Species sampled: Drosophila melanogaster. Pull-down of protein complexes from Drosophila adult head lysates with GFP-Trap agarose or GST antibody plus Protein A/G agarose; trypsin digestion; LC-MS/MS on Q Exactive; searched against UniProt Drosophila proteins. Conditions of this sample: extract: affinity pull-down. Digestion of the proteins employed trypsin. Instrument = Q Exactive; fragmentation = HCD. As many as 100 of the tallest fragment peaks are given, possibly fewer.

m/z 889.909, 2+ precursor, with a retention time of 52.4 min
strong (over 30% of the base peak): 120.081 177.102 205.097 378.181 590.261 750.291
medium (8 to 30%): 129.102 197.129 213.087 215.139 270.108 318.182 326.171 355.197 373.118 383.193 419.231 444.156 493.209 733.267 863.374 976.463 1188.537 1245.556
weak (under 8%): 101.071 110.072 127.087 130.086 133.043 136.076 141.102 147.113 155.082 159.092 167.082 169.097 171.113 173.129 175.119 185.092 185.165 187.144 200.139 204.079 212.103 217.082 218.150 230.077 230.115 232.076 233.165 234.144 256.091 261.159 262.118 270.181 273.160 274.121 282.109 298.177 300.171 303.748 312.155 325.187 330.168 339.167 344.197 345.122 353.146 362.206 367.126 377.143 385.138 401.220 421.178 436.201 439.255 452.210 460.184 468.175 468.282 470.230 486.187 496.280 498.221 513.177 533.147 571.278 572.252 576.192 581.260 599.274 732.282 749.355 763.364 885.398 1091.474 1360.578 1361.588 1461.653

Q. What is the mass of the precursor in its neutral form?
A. 1777.803 Da; that is (m/z − 1.00728) times 2.

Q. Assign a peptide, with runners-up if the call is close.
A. GFITDGPDILC[Carbamidomethyl]PDC[Carbamidomethyl]AK (prob. 0.99)

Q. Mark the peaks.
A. y1 = 147.113 | y2 = 218.150 | y3 = 378.181 | y4 = 493.209 | y5 = 590.261 | y6 = 750.291 | y7 = 863.374 | y8 = 976.463 | y9 = 1091.474 | y10 = 1188.537 | y11 = 1245.556 | y12 = 1360.578 | y13 = 1461.653 | b2 = 205.097 | b3 = 318.182 | b4 = 419.231 | y1-H2O = 129.102 | y1-NH3 = 130.086 | y2-H2O = 200.139 | y5-H2O = 572.252 | y6-H2O = 732.282 | y6-NH3 = 733.267 | b3-H2O = 300.171 | b4-H2O = 401.220 | a2 = 177.102 | int(GP-CO) = 127.087 | int(GP) = 155.082 | int(PD-CO) = 185.092 | int(IT-CO) = 187.144 | int(IT-H2O) = 197.129 | int(C[Carbamidomethyl]A-CO) = 204.079 | int(PD) = 213.087 | int(IT) = 215.139 | int(TD) = 217.082 | int(C[Carbamidomethyl]A) = 232.076 | int(FI-CO) = 233.165 | int(FI) = 261.159 | int(DGP) = 270.108 | int(LC[Carbamidomethyl]) = 274.121 | int(ITD-H2O) = 312.155 | int(PDI) = 326.171 | int(ITD) = 330.168 | int(FIT-H2O) = 344.197 | int(FIT) = 362.206 | int(C[Carbamidomethyl]PD) = 373.118 | int(GPDI) = 383.193 | int(DGPD) = 385.138 | int(PDIL) = 439.255 | int(PDC[Carbamidomethyl]A) = 444.156 | int(C[Carbamidomethyl]PDC[Carbamidomethyl]) = 533.147 | immonium F = 120.081 | immonium C(cam) = 133.043 | y12 iso1 = 1361.588

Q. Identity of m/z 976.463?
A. m/z 976.463 is y8: the last 8 residues (ILCPDCAK), charge 1+.

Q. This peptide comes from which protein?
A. Limpet, isoform J (Lmpt, M9MRX0), residues 970 to 985.

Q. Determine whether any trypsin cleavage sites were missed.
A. Missed cleavages: none.